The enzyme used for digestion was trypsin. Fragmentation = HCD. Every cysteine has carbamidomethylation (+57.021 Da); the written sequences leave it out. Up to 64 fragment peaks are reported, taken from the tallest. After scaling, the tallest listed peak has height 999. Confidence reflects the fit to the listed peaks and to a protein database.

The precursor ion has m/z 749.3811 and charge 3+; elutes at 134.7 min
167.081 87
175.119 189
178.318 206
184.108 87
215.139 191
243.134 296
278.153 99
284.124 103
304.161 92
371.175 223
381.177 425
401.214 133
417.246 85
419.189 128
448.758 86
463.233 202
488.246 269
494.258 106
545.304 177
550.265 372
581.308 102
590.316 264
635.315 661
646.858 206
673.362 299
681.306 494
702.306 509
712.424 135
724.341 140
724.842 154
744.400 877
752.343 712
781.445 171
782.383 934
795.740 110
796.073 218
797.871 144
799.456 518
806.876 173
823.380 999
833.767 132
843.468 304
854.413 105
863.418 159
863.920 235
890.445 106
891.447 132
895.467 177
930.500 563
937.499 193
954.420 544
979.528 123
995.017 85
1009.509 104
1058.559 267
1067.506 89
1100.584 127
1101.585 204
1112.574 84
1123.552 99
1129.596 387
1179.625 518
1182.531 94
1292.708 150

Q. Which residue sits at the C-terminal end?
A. Lysine (K).

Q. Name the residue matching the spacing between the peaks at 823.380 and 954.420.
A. Subtraction gives 131.040, which matches the residue mass of methionine (M) (131.040).

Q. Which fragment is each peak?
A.
mz,ion
278.153,y2
463.233,y4
550.265,y5
681.306,y6
752.343,y7
823.380,y8
954.420,y9
1067.506,y10
1182.531,y11
724.341,y14++
243.134,b2
712.424,b6
799.456,b7
448.758,b8++
1179.625,b11
590.316,b11++
1292.708,b12
646.858,b12++
781.445,b7-H2O
581.308,b11-H2O++
215.139,a2
284.124,int. PAD
381.177,int. PPAD
494.258,int. PPADL
724.842,y14++ 13C

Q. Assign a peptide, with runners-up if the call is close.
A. IEIKDISPPADLMAAMSGQMK - firm
Looks chimeric with: QMGVPVHINIEEIRKPELDGM[Oxidation]LVAQSVAQQLER [z=5] - y1 175.119, y2 304.161, y3 417.246, y4 545.304, y5 673.362, y6 744.400, y7 843.468, y8 930.500, y9 1058.559, y10 1129.596